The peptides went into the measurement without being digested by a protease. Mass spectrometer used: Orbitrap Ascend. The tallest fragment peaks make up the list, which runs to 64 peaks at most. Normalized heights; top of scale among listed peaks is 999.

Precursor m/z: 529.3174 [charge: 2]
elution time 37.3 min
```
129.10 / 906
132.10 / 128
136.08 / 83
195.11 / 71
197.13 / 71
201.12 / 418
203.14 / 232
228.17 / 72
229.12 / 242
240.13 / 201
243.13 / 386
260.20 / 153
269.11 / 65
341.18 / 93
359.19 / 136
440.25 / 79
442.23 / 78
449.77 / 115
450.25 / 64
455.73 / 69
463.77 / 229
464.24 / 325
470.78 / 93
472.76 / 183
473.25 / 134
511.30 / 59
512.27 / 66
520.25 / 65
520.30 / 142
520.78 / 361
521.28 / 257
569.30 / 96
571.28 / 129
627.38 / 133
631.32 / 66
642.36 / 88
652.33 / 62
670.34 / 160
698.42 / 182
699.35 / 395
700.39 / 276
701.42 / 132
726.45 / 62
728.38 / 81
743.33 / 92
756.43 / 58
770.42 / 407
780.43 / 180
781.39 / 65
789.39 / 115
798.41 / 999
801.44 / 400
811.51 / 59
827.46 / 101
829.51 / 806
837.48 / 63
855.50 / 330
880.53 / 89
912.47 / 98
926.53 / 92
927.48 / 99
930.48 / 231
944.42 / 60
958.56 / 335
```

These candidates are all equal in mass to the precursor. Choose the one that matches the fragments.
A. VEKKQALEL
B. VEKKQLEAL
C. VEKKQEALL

Option B. The counts of b and y ions that match are 7 for A, 10 for B and 7 for C.

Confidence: 99%
Fragment matches: 132.10 is y1 | 201.12 is a2 | 203.14 is y2 | 229.12 is b2 | 442.23 is internal QLEA | 463.77 is b8²⁺ | 470.78 is y8-H2O²⁺ | 701.42 is y6 | 726.45 is b6 | 811.51 is y7-H2O | 829.51 is y7 | 837.48 is b7-H2O | 855.50 is b7 | 926.53 is b8 | 958.56 is y8
Likely also present: KETPDKVEL (2+), giving 359.19 is b3 | 801.44 is y7 | 927.48 is b8 | 930.48 is y8